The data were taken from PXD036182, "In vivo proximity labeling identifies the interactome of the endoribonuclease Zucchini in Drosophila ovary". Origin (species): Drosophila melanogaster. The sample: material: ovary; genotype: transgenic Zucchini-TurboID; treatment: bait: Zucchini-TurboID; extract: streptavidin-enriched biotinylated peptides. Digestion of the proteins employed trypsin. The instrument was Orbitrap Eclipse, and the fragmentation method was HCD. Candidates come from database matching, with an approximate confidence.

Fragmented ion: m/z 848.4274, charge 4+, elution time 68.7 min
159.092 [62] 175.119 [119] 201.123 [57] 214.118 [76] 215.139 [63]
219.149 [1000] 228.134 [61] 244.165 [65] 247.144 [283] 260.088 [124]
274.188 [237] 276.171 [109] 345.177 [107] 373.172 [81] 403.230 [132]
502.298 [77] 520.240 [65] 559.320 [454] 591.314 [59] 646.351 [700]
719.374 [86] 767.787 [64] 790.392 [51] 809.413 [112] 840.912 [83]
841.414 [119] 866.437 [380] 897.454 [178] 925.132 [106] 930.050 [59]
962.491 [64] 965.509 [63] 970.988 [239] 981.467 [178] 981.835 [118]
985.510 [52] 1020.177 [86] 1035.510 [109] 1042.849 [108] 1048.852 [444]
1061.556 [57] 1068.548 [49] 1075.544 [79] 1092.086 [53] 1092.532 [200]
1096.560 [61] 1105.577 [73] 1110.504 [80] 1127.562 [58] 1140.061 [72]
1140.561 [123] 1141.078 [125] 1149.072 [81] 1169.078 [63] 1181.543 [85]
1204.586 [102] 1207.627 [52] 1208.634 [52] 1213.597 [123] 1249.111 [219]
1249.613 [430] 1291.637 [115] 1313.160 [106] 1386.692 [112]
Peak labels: 175.119 y1 +R | 274.188 y2 +V | 403.230 y3 +E | 502.298 y4 +V | 559.320 y5 +G | 646.351 y6 +S | 809.413 y7 +Y | 866.437 y8 +G | 981.467 y9 +D | 1110.504 y10 +E | 1181.543 y11 +A | 790.392 y14^2+ +REL | 840.912 y15^2+ +T | 897.454 y16^2+ +L | 970.988 y17^2+ +F | 1035.510 y18^2+ +E | 1092.532 y19^2+ +N | 1149.072 y20^2+ +L | 1213.597 y21^2+ +E | 1249.111 y22^2+ +A | 1313.160 y23^2+ +K | 1386.692 y24^2+ +F | 962.491 y25^3+ +I | 1048.852 y28^3+ +SDG | 247.144 b2 +FV | 965.509 b9 | 1207.627 b11 +EL | 1105.577 b19^2+ | 1291.637 b23^2+ | 1140.061 y20-H2O^2+ | 1140.561 y20-NH3^2+ | 1204.586 y21-H2O^2+ | 219.149 a2 | 215.139 internal-LT | 228.134 internal-LN | 260.088 internal-SDG | 276.171 internal-FK | 373.172 internal-SDGI | 841.414 y15^2+ 13C | 1208.634 b11 13C | 1249.613 y22^2+ 13C
Proposed sequence: FVSDGIFKAELNEFLTRELAEDGYSGVEVR (secure)
PTMs: none
Formula: C152H232N38O50
Share of listed intensity explained: 81%
Cleavages seen: 24 of 29
Observed mass: 3389.680 Da
Residues the ladder does not order: F1-V2, S3-G5, R17-L19